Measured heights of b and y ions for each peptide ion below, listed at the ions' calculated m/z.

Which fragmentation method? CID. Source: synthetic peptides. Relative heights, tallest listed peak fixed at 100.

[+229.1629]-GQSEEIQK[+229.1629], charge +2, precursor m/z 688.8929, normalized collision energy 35
```text
[287.1917,18] b1
[376.2757,90] y1
[415.2502,25] b2
[438.2554,2] y5²⁺
[502.2823,33] b3
[504.3343,72] y2
[617.4184,83] y3
[631.3249,68] b4
[746.4610,57] y4
[760.3675,100] b5
[873.4515,65] b6
[875.5035,37] y5
[962.5356,60] y6
[1001.5101,65] b7
[1090.5941,10] y7
```

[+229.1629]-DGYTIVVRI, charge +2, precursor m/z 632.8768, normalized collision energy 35
```text
[288.2030,4] y2
[345.1971,47] b1
[387.2714,6] y3
[402.2186,9] b2
[486.3398,11] y4
[565.2819,19] b3
[567.3295,100] b8²⁺
[599.4239,10] y5
[666.3297,38] b4
[700.4716,19] y6
[779.4137,87] b5
[863.5349,9] y7
[878.4821,91] b6
[920.5564,73] y8
[977.5505,45] b7
```

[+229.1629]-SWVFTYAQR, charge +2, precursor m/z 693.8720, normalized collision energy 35
```text
[269.1426,5] y4²⁺
[303.1775,2] y2
[317.2022,47] b1
[374.2146,11] y3
[393.2007,46] y6²⁺
[503.2816,61] b2
[535.7745,8] y8²⁺
[537.2780,21] y4
[602.3500,92] b3
[638.3256,36] y5
[749.4184,58] b4
[785.3940,100] y6
[850.4661,44] b5
[884.4625,55] y7
[1013.5294,42] b6
[1070.5417,61] y8
[1084.5665,31] b7
[1212.6251,56] b8
```

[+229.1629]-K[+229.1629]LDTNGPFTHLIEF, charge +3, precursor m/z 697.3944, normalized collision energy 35
```text
[408.2129,44] y3
[530.7767,8] y9²⁺
[544.3292,12] b6²⁺
[592.8556,8] b7²⁺
[638.3220,4] y11²⁺
[658.3559,8] y5
[666.3898,44] b8²⁺
[716.9136,100] b9²⁺
[759.4036,4] y6
[785.4431,80] b10²⁺
[815.5391,4] b3
[841.9852,44] b11²⁺
[898.5272,20] b12²⁺
[963.0485,4] b13²⁺
[1275.6368,4] y11
```

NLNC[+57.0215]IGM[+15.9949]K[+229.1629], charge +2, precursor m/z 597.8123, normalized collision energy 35
```text
[228.1343,6] b2
[342.1772,4] b3
[347.2120,3] y4²⁺
[376.2757,22] y1
[427.2273,4] y5²⁺
[484.2487,37] y6²⁺
[502.2079,10] b4
[523.3112,11] y2
[540.7908,10] y7²⁺
[580.3326,100] y3
[615.2919,12] b5
[672.3134,3] b6
[693.4167,20] y4
[819.3488,6] b7
[853.4473,16] y5
[967.4902,9] y6
```

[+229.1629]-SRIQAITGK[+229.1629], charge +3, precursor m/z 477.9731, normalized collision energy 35
```text
[237.1553,9] b2²⁺
[267.6761,7] y3²⁺
[293.6974,5] b3²⁺
[357.7266,11] b4²⁺
[376.2757,27] y1
[393.2452,23] b5²⁺
[423.7660,7] y6²⁺
[433.2972,75] y2
[449.7872,18] b6²⁺
[473.3033,7] b2
[500.3111,14] b7²⁺
[528.8218,9] b8²⁺
[534.3448,100] y3
[558.3585,5] y8²⁺
[586.3874,7] b3
[647.4290,20] y4
[714.4460,5] b4
[718.4661,9] y5
[785.4831,5] b5
[898.5671,5] b6
```

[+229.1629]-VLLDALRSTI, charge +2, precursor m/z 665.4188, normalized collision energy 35
```text
[233.1496,2] y2
[329.2386,70] b1
[442.3227,58] b2
[476.2827,10] y4
[501.3031,4] y9²⁺
[505.8316,100] b7²⁺
[549.3477,28] b8²⁺
[555.4067,42] b3
[589.3668,16] y5
[599.8715,62] b9²⁺
[660.4039,60] y6
[670.4337,86] b4
[741.4708,54] b5
[775.4308,28] y7
[854.5549,32] b6
[888.5149,44] y8
[1001.5990,90] y9
```

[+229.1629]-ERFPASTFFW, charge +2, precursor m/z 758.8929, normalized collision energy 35
```text
[352.1656,11] y2
[359.2128,3] b1
[415.7397,2] b5²⁺
[459.2558,2] b6²⁺
[499.2340,2] y3
[509.7796,17] b7²⁺
[515.3139,6] b2
[583.3138,70] b8²⁺
[600.2817,1] y4
[656.8480,100] b9²⁺
[662.3823,5] b3
[830.4722,4] b5
[855.4036,4] y7
[917.5042,3] b6
[1002.4720,3] y8
[1018.5519,10] b7
[1158.5731,4] y9
[1165.6204,25] b8
[1312.6887,8] b9
```